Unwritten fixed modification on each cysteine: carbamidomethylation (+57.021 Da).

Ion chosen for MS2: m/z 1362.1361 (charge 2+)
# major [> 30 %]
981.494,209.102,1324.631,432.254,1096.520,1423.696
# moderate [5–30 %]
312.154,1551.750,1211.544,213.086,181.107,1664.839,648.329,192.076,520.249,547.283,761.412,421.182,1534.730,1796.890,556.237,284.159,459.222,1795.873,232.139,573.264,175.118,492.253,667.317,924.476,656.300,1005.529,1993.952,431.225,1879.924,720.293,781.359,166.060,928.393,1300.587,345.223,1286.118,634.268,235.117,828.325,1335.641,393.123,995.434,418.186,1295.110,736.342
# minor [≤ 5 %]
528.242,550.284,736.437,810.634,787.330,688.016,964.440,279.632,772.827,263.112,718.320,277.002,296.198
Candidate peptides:
1. AHPDVFNM(+15.99)MLQVLDDGYLTDSLGR (very strong)
Mods: oxidation on M8 | Formula: C118H183N31O39S2 | Error: -5.7 ppm | Intensity explained: 80% | Bond coverage: 21 of 23 | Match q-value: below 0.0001 | Species: Flavobacterium johnsoniae | Measured neutral mass: 2722.258 Da
Ion assignments: y1 (175.118), a2 (181.107), b2 (209.102), int(PD) (213.086), y2 (232.139), int(HP) (235.117), int(PDV) (312.154), y3 (345.223), int(NM(+15.99)M) (393.123), b4 (421.182), y4 (432.254), int(PDVF) (459.222), a5 (492.253), b5 (520.249), y5 (547.283), int(PDVFN) (573.264), y6 (648.329), b6 (667.317), int(PDVFNM(+15.99)) (720.293), y7 (761.412), b7 (781.359), y8 (924.476), b8 (928.393), y9 (981.494), b9-CH4SO (995.434), y10 (1096.520), y11 (1211.544), y12 (1324.631), b12-CH4SO (1335.641), y13 (1423.696), y14-NH3 (1534.730), y14 (1551.750), y15 (1664.839), y16 (1795.873), y16 isotope (1796.890)

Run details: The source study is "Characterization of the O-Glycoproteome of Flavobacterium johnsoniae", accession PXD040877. The biological material was derived from Flavobacterium johnsoniae UW101. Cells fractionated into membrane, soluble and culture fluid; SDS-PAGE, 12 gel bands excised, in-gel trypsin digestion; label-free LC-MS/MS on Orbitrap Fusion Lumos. Recorded for this sample: strain: UW101; material: soluble fraction; extract: SDS-PAGE gel bands, trypsin digest. The peptides come from proteins digested with trypsin. Instrument: Orbitrap Fusion Lumos.